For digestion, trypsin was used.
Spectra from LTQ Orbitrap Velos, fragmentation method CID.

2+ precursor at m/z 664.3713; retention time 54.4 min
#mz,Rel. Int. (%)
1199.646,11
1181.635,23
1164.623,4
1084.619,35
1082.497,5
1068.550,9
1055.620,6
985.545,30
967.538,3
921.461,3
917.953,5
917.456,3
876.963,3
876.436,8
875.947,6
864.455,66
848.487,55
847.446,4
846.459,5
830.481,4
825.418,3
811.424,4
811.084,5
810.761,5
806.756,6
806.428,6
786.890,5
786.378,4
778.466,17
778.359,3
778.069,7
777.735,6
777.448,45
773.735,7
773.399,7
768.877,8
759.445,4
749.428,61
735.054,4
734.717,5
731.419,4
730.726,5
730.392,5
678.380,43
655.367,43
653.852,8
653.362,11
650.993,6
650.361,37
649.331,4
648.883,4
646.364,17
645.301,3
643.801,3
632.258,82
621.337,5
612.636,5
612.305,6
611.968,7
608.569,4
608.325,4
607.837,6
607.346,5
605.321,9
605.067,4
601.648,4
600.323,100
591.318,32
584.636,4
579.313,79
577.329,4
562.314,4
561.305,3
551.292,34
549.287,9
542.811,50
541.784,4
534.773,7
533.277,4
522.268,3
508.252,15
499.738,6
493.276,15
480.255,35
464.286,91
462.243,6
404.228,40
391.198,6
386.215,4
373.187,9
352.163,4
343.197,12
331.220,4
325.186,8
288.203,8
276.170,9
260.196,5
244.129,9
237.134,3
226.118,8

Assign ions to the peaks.
ion	m/z
y2 +LK	260.196
y4 +GF	464.286
y5 +D	579.313
y6 +V	678.380
y7 +V	777.448
y8 +A	848.487
y9 +H	985.545
y9++	493.276
y10 +V	1084.619
y10++	542.811
y11 +D	1199.646
y11++	600.323
b2 +KD	244.129
b3 +V	343.197
b4 +H	480.255
b5 +A	551.292
b6 +V	650.361
b7 +V	749.428
b8 +D	864.455
b10 +GF	1068.550
b10++	534.773
b11 +L	1181.635
b11++	591.318
y5-H2O	561.305
y7-H2O	759.445
y8-H2O	830.481
y9-H2O	967.538
b2-H2O	226.118
b3-H2O	325.186
b4-H2O	462.243
b5-H2O	533.277
b7-H2O	731.419
precursor-H2O++	655.367
internal-VH	237.134
internal-DVH	352.163

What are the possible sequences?
KDVHAVVDGFLK, 99%

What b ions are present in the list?
b2, b3, b4, b5, b6, b7, b8, b10 and b11.

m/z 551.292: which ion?
The annotation at m/z 551.292 is b5, which stands for the first 5 residues (KDVHA), charge 1+.

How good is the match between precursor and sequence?
By calculation the m/z is 664.3721, which means an error of -1.2 ppm.

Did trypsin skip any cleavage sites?
1: after K1.